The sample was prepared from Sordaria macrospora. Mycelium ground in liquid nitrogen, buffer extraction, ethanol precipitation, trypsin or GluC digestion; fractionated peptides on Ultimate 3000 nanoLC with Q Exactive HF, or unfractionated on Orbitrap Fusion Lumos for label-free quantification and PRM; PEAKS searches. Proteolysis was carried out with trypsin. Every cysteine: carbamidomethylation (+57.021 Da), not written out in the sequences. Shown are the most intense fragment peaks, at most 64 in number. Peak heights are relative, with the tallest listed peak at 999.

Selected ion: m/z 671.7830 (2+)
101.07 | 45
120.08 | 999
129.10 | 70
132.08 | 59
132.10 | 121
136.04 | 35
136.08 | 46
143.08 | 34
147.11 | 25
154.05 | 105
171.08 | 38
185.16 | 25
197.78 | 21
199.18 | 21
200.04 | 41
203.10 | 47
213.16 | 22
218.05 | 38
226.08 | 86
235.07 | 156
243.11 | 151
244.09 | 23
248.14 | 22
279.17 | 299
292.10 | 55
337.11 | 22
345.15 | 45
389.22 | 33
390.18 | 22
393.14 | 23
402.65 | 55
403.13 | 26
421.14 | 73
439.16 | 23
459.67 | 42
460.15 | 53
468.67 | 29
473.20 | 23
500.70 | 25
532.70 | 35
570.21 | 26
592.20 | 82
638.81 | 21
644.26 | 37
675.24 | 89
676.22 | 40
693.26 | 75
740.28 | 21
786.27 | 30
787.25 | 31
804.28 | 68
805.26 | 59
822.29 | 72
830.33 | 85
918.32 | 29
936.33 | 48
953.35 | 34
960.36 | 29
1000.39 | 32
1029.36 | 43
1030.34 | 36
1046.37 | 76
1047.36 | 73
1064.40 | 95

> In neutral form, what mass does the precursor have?
1341.551 Da, which is the difference m/z − 1.00728 multiplied by 2.

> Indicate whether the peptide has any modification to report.
Yes. Reportable: oxidation on M2.

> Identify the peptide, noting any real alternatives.
* SM(ox)GEGNTENQFL	almost certain, 99%

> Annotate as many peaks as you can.
101.07  immonium Q
120.08  immonium F
132.10  y1+
171.08  b2-CH4SO+
226.08  EN-H2O internal
235.07  b2+
243.11  NQ internal
244.09  EN internal
279.17  y2+
292.10  b3+
389.22  y3-H2O+
390.18  NQF internal
393.14  a4+
403.13  b4-H2O+
421.14  b4+
460.15  b5-H2O+
473.20  TENQ internal
592.20  b6+
675.24  b7-H2O+
676.22  b7-NH3+
693.26  b7+
804.28  b8-H2O+
805.26  b8-NH3+
822.29  b8+
918.32  b9-H2O+
936.33  b9+
1046.37  b10-H2O+
1047.36  b10-NH3+
1064.40  b10+

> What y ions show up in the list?
y1 and y2.

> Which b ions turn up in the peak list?
b2, b3, b4, b6, b7, b8, b9 and b10.

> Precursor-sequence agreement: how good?
Calculated m/z 671.7826 implies an error of +0.6 ppm.

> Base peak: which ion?
The ion immonium F accounts for m/z 120.08: the immonium ion of phenylalanine.